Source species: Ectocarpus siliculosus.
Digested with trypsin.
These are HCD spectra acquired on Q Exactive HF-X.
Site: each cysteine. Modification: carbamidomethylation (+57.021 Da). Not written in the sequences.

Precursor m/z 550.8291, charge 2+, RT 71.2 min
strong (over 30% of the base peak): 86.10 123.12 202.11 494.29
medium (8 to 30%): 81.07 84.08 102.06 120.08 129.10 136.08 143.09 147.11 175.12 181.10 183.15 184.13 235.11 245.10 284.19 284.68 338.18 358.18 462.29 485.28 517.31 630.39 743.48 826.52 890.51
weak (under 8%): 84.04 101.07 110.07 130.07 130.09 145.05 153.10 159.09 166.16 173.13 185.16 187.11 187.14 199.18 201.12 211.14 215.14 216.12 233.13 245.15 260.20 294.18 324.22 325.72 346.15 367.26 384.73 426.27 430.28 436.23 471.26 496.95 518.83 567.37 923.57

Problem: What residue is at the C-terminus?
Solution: Arginine, symbol R.

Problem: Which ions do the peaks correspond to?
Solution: 86.10 is L/I immonium, 175.12 is y1, 183.15 is a2, 211.14 is b2, 294.18 is b3-CH4SO, 358.18 is b3, 430.28 is y4, 462.29 is y9-CH4SO(2+), 471.26 is b4, 485.28 is y9-H2O(2+), 494.29 is y9(2+), 517.31 is y5, 518.83 is prec-CH4SO(2+), 630.39 is y6, 743.48 is y7, 826.52 is y8-CH4SO, 890.51 is y8, 923.57 is y9-CH4SO

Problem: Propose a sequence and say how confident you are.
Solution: IPM[Oxidation]LLSALAR
Match confidence: secure